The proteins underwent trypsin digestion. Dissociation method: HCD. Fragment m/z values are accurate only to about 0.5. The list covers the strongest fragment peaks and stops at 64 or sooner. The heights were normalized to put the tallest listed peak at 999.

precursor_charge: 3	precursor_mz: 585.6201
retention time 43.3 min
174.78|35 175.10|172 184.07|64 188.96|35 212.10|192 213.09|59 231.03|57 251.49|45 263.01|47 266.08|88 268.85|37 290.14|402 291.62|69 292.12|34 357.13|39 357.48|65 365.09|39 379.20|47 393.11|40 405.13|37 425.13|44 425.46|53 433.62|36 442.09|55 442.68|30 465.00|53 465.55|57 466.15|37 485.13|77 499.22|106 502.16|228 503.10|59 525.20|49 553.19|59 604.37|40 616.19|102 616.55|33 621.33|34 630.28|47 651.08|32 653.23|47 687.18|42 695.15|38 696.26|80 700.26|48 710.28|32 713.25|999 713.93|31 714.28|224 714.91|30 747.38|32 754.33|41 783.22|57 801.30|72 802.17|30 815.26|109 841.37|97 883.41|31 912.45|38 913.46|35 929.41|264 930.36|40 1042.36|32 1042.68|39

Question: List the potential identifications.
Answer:
- KHSTVFDNLPNPDDR	very high

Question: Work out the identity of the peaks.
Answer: 175.10 -> y1, 266.08 -> b2, 290.14 -> y2, 405.13 -> y3, 485.13 -> y4-NH3, 502.16 -> y4, 503.10 -> y4 M+1, 553.19 -> b5, 616.19 -> y5, 696.26 -> y6-NH3, 700.26 -> b6, 713.25 -> y6, 815.26 -> b7, 929.41 -> b8, 930.36 -> b8 M+1

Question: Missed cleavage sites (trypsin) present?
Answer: 1, on the C-terminal side of K1.

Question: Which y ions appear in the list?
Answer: y1, y2, y3, y4, y5 and y6.

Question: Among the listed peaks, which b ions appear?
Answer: b2, b5, b6, b7 and b8.